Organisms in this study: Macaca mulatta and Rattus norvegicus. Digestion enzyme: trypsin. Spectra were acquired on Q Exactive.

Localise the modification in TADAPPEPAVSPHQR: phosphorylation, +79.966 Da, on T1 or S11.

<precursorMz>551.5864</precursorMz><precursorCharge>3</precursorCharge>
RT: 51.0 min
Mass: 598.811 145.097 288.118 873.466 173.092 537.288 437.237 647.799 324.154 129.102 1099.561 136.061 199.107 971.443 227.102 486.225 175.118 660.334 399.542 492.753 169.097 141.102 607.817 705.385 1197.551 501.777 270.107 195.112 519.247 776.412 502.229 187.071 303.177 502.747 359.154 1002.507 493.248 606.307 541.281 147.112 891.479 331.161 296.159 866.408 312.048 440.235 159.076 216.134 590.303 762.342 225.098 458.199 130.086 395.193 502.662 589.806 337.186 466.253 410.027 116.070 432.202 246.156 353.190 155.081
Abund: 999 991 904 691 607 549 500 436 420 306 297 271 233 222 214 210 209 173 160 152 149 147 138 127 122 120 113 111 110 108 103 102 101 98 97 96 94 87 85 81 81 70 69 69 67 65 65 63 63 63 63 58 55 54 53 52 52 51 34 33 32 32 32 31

b2 at 173.092, b3 at 288.118 and y11++ at 647.799 will fit S11 but will not fit T1. The modified residue is S11: TADAPPEPAVS(+79.97)PHQR.

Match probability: 0.99
Assignments:
141.10 → internal AP-CO
145.10 → a2
155.08 → b2-H2O
159.08 → internal AD-CO
169.10 → internal AP
173.09 → b2
175.12 → y1
187.07 → internal AD
195.11 → internal PP
199.11 → internal PE-CO
227.10 → internal PE
270.11 → b3-H2O
288.12 → b3
303.18 → y2
324.15 → internal PPE
331.16 → a4
353.19 → y6-H3PO4++
359.15 → b4
395.19 → internal APPE
437.24 → y8-H3PO4++
440.24 → y3
486.23 → y8++
537.29 → y4
598.81 → y11-H3PO4++
606.31 → y5-H3PO4
647.80 → y11++
776.41 → y7-H3PO4
873.47 → y8-H3PO4
971.44 → y8
1002.51 → y9-H3PO4
1099.56 → y10-H3PO4